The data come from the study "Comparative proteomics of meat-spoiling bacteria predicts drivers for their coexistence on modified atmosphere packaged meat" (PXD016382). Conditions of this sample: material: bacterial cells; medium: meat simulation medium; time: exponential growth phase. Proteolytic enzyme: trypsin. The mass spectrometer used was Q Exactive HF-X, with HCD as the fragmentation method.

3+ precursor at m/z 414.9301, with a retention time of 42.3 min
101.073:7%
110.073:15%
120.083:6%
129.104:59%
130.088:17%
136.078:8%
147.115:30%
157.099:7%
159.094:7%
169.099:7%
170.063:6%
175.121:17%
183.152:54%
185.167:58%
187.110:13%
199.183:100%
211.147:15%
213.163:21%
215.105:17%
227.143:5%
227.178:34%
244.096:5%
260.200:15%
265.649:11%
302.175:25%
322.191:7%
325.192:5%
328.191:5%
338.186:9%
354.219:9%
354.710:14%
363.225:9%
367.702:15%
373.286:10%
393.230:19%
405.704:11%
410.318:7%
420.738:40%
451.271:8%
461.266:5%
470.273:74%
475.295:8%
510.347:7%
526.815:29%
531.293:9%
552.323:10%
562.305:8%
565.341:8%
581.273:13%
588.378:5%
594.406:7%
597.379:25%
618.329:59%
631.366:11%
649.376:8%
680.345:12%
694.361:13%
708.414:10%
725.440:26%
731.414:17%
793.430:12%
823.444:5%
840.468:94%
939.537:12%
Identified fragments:
* 129.104 = a2
* 175.121 = y1
* 631.366 = y5-H2O
* 552.323 = y4
* 338.186 = y2
* 451.271 = y3
* 649.376 = y5
* 136.078 = imm Y
* 594.406 = b6
* 157.099 = b2
* 325.192 = y5++
Leading candidate: GVVKPIPTLYR (prob. 0.90)
Formula: C59H99N15O14 | Precursor error: +15.2 ppm | Share of listed intensity explained: 12% | Cleavages seen: 6 of 10 | Precursor neutral mass: 1241.768 Da | Order not shown by the fragments: G1-V2, V3-I6